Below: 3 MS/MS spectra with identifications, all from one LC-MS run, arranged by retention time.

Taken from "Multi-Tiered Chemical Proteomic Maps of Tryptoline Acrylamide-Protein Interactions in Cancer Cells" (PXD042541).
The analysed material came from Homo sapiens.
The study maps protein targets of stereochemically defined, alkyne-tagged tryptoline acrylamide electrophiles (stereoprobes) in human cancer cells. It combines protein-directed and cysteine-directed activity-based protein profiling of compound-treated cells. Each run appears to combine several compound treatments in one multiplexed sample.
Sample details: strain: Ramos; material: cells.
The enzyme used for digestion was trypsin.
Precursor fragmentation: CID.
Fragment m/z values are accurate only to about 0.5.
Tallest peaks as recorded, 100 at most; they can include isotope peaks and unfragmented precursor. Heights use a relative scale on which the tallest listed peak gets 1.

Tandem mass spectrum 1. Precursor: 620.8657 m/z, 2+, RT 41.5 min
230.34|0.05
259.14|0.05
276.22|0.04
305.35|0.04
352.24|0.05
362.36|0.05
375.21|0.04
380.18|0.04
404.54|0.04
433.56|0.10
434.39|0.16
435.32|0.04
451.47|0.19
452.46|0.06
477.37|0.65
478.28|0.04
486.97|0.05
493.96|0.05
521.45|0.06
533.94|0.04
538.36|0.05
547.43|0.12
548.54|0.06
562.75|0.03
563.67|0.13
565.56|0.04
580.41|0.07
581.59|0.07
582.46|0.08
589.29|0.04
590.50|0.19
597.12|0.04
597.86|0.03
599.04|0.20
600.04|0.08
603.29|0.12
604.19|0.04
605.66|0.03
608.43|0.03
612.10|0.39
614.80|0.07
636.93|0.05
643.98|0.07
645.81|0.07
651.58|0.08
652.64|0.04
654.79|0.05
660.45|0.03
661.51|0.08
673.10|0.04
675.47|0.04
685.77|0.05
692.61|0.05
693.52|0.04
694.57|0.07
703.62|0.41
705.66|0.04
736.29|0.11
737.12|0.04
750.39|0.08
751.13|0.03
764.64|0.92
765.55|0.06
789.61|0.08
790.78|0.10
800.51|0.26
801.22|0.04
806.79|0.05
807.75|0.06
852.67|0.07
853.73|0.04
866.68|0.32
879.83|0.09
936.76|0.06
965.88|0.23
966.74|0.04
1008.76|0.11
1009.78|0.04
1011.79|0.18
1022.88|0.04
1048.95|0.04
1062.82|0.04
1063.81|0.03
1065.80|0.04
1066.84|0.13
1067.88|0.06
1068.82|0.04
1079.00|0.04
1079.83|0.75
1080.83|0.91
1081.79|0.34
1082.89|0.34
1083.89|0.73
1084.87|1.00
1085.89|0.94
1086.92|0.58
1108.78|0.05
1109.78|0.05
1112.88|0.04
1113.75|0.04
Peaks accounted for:
ion	m/z
y4	538.36
y5	651.58
y6	764.64
y7	879.83
b1	362.36
b2	477.37
b3	590.50
b4	703.62
b5	866.68
b7	1066.84
y4-NH3	521.45
prec-H2O 2+	612.10
b2 isotope	478.28
y5 isotope	652.64
y6 isotope	765.55
b7 isotope	1067.88
Ranked matches: {"[TMTpro]-GDIIYVTR": "99%"}
Theoretical neutral mass: 1239.7148 Da
Error: +1.7 ppm
Share of listed intensity explained: 25%
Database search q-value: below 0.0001

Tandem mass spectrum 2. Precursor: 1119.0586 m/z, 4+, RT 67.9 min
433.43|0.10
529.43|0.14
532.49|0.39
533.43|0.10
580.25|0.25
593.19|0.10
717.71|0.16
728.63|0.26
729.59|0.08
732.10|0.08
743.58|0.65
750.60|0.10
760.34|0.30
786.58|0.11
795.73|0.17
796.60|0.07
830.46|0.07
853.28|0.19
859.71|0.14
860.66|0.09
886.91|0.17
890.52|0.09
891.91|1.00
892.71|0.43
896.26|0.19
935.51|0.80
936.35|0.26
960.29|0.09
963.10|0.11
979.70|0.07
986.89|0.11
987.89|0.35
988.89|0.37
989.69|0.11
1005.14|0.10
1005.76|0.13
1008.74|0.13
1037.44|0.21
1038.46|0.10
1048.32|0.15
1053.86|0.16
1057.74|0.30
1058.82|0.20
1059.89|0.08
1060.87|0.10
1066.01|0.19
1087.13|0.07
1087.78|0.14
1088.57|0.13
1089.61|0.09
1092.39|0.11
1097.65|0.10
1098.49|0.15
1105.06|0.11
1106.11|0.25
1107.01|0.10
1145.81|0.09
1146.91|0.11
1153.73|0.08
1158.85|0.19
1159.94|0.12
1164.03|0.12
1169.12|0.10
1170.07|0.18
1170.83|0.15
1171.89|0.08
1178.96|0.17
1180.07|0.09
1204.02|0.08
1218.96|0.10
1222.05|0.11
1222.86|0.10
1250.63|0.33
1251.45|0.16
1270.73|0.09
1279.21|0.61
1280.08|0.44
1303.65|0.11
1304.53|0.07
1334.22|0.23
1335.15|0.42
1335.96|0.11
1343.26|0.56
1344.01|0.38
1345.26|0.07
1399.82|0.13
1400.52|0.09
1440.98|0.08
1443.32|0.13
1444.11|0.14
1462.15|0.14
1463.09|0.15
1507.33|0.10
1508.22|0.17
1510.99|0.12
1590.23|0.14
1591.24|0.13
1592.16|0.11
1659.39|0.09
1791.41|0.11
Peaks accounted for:
ion	m/z
y3	717.71
y6	1057.74
y6 2+	529.43
y7	1158.85
y10 2+	750.60
y13 2+	891.91
y15 2+	1008.74
y20 2+	1222.05
b1	433.43
b2	532.49
b4	728.63
b5	859.71
b8	1145.81
b2 isotope	533.43
b4 isotope	729.59
b5 isotope	860.66
y6 isotope	1058.82
y7 isotope	1159.94
Ranked matches: {"[TMTpro]-QVPVMQGTGMQGASIQGGSQPGGFSPGQNQVTPQDHEK[TMTpro]": "99%"}
Theoretical neutral mass: 4472.2098 Da
Error: -1.0 ppm
Share of listed intensity explained: 20%
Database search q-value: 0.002

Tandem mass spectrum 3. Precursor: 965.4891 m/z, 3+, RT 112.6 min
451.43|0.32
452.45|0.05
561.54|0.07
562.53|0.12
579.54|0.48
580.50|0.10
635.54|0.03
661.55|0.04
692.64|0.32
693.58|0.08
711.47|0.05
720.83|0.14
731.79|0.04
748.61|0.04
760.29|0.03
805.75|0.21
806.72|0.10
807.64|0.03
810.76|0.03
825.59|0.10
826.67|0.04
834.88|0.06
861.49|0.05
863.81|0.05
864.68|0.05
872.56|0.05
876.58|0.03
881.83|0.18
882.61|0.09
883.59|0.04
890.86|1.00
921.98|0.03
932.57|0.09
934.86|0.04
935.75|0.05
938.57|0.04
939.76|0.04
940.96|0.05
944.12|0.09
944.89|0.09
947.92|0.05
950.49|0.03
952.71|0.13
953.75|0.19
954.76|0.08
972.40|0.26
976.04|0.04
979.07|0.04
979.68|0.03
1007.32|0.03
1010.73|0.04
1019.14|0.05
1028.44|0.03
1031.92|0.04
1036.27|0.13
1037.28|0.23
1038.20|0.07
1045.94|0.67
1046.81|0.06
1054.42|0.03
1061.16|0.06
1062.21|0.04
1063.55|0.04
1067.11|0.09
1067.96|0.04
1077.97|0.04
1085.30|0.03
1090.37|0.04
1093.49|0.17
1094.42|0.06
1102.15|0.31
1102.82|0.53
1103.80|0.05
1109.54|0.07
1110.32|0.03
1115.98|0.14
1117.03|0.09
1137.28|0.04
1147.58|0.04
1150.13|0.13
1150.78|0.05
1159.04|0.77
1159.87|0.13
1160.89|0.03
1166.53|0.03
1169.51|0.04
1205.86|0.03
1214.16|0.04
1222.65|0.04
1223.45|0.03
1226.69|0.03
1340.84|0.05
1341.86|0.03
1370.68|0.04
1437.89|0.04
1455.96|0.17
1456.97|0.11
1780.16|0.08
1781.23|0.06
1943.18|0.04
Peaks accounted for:
ion	m/z
y1	451.43
y2	579.54
y3	692.64
y4	805.75
y5	952.71
y6	1115.98
y9 2+	720.83
y15 2+	1007.32
b5	825.59
b7	953.75
b8	1010.73
b10	1226.69
b11	1340.84
b12	1455.96
b15	1780.16
b15 2+	890.86
b16	1943.18
b17 2+	1045.94
b18 2+	1102.15
b19 2+	1159.04
y2-H2O	561.54
b15-H2O 2+	881.83
b2-H2O or y2-NH3	562.53
b18-H2O 2+ or b9-H2O	1093.49
y1 isotope	452.45
y3 isotope	693.58
y4 isotope	806.72
b5 isotope	826.67
b7 isotope	954.76
y6 isotope	1117.03
b11 isotope	1341.86
b12 isotope	1456.97
b15 isotope	1781.23
Ranked matches: {"[TMTpro]-DC[Carbamidomethyl]GSTGAGTDNDPNIYFLIQK[TMTpro]": "99%"}
Theoretical neutral mass: 2893.4413 Da
Error: +1.4 ppm
Share of listed intensity explained: 60%
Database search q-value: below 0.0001